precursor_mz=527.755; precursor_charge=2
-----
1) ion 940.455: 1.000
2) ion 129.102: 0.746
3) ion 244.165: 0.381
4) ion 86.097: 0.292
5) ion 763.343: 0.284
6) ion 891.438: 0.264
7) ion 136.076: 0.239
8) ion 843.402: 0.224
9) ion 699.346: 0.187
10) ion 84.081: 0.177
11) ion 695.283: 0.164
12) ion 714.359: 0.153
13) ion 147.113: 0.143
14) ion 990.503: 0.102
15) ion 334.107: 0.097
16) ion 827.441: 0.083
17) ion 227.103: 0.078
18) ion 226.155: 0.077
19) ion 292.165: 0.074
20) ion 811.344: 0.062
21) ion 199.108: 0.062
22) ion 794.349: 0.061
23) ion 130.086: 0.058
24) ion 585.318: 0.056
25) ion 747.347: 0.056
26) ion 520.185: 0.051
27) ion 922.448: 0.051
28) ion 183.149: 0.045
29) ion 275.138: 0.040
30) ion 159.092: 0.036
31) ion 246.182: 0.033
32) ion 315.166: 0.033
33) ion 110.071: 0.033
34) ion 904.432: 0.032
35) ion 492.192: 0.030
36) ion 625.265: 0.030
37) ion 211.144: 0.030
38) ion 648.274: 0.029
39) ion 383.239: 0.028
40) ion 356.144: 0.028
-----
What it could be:
  YKDM[Oxidation]AWPK (confidence 0.99)
Share of listed intensity explained: 55% | Cleavages seen: 5 of 7 | Neutral mass: 1053.495 Da | Order not shown by the fragments: D3-A5
Ion assignments:
m/z 129.102: y1-H2O
m/z 244.165: y2
m/z 763.343: y6
m/z 891.438: y7
m/z 136.076: immonium Y
m/z 699.346: y6-CH4SO
m/z 84.081: immonium K-NH3
m/z 147.113: y1
m/z 334.107: int(DM[Oxidation]A)
m/z 827.441: y7-CH4SO
m/z 226.155: y2-H2O
m/z 292.165: b2
m/z 811.344: b6
m/z 130.086: y1-NH3
m/z 747.347: b6-CH4SO
m/z 520.185: int(DM[Oxidation]AW)
m/z 275.138: b2-NH3
m/z 159.092: immonium W
m/z 625.265: b5

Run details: The material is from Nitrososphaera viennensis EN76. Recorded for this sample: strain: EN76; material: membrane fraction; medium: freshwater medium with ammonium chloride and pyruvate; setting: continuous bioreactor culture; extract: n-dodecyl-beta-D-maltoside solubilised membrane proteins, gel bands. enzyme=trypsin. Measurements were performed with Q Exactive HF as the instrument. The peak lists were processed by MaxQuant, which moves fragments of known charge to their 1+ m/z.